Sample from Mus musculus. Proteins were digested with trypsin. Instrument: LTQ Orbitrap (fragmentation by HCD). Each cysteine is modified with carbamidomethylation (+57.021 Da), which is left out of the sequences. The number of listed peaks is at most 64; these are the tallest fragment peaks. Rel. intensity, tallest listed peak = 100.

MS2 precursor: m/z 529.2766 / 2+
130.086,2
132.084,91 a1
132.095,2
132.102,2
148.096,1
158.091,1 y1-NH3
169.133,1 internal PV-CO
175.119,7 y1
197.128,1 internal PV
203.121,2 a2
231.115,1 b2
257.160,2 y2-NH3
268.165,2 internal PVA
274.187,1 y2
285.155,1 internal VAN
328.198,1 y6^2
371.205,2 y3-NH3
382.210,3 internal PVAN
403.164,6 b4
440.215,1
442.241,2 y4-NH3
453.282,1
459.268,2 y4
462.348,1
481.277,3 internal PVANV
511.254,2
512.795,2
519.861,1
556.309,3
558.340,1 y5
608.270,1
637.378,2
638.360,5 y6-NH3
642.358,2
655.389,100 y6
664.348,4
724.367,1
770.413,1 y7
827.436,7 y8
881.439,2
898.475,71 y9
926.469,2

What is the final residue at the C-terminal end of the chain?
Arginine, i.e. R.

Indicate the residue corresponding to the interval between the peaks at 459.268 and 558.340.
That is a gap of 99.072, so it matches valine (V) (residue mass 99.068).

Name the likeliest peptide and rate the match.
(+28.03)-MAGDPVANVR (90%)

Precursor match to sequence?
Against the calculated m/z of 529.2766, the error is 0.0 ppm.

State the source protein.
Serine/threonine-protein phosphatase 2A 65 kDa regulatory subunit A alpha isoform (Ppp2r1a, Q76MZ3), residues 528 to 537.